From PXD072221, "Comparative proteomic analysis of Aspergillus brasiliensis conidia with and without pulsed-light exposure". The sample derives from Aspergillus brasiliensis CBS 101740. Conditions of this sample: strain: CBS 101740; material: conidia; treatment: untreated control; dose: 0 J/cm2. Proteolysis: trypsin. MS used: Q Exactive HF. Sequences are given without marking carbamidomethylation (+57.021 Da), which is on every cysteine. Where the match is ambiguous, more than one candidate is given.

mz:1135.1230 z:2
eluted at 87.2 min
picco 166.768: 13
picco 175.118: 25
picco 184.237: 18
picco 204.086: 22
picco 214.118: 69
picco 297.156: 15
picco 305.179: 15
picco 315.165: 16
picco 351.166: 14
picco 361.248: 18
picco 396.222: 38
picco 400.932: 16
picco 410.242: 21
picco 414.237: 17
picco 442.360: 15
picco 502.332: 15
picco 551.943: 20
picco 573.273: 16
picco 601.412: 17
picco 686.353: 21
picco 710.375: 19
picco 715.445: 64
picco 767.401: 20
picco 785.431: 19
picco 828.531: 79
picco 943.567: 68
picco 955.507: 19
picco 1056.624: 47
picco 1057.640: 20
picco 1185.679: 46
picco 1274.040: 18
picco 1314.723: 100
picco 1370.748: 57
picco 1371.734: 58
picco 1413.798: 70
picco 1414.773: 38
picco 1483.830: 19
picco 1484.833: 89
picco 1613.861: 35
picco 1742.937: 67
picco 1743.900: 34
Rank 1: VNVTIEEAVEEIDIGGVTLLR
Certainty: very likely
Modifications: none | Molecular formula: C99H169N25O35 | Precursor error: +4.5 ppm | Intensity explained: 65% | Backbone bonds with an ion: 15 of 20 | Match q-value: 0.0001 | Protein: MGS-like domain-containing protein (ASPBRDRAFT_44222, A0A1L9UI06)
Peak identities:
175.118: y1 +R
502.332: y4 +TLL
601.412: y5 +V
715.445: y7 +GG
828.531: y8 +I
943.567: y9 +D
1056.624: y10 +I
1185.679: y11 +E
1314.723: y12 +E
1413.798: y13 +V
1484.833: y14 +A
1613.861: y15 +E
1742.937: y16 +E
214.118: b2 +VN
414.237: b4 +VT
955.507: b9
396.222: b4-H2O
767.401: b7-H2O
297.156: internal NVT-H2O
315.165: internal NVT